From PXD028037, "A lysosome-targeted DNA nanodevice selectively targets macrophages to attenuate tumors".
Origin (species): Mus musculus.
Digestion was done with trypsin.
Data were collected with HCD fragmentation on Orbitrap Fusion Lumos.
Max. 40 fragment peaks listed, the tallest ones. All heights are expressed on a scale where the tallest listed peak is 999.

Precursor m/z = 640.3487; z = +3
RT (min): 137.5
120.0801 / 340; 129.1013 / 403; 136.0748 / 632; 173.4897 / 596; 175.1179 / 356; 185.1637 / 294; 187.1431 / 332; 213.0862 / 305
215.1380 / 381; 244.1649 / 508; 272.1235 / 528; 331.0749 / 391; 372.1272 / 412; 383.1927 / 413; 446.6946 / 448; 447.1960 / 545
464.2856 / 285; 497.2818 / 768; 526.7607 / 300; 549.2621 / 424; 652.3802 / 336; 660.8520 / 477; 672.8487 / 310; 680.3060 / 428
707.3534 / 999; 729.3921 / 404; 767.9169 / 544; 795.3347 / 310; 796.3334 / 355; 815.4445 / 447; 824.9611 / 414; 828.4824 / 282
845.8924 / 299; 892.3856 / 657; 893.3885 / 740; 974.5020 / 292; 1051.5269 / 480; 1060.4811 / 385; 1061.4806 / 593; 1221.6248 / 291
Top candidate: GDVLTIVAVTKDPNWYK, fairly confident, 90%
Modifications: none; Formula: C89H139N21O26; Mass error: +2.2 ppm; Intensity explained: 27%; Bond coverage: 6 of 16; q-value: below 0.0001; From protein: Tyrosine-protein kinase CSK (Csk, P41241); Observed mass: 1918.024 Da; Residues the ladder does not order: G1-V3, T5-I6, A8-V9, T10-D12, P13-K17
Identified fragments:
120.0801 / 340 ?; 129.1013 / 403 y1-H2O; 136.0748 / 632 immonium Y; 173.4897 / 596 ?; 175.1179 / 356 ?; 185.1637 / 294 ?; 187.1431 / 332 ?; 213.0862 / 305 ?
215.1380 / 381 ?; 244.1649 / 508 ?; 272.1235 / 528 b3; 331.0749 / 391 ?; 372.1272 / 412 ?; 383.1927 / 413 ?; 446.6946 / 448 ?; 447.1960 / 545 ?
464.2856 / 285 ?; 497.2818 / 768 ?; 526.7607 / 300 ?; 549.2621 / 424 ?; 652.3802 / 336 ?; 660.8520 / 477 y11²⁺; 672.8487 / 310 ?; 680.3060 / 428 ?
707.3534 / 999 y5; 729.3921 / 404 ?; 767.9169 / 544 y13²⁺; 795.3347 / 310 ?; 796.3334 / 355 ?; 815.4445 / 447 y14-H2O²⁺; 824.9611 / 414 ?; 828.4824 / 282 ?
845.8924 / 299 ?; 892.3856 / 657 ?; 893.3885 / 740 ?; 974.5020 / 292 ?; 1051.5269 / 480 y8; 1060.4811 / 385 ?; 1061.4806 / 593 ?; 1221.6248 / 291 y10
Further peaks fit a co-eluting peptide: GFIGPGIDVPAPDMSTGER (3+, m/z 639.31): 175.1179 y1, 549.2621 y5, 680.3060 y6, 795.3347 y7, 892.3856 y8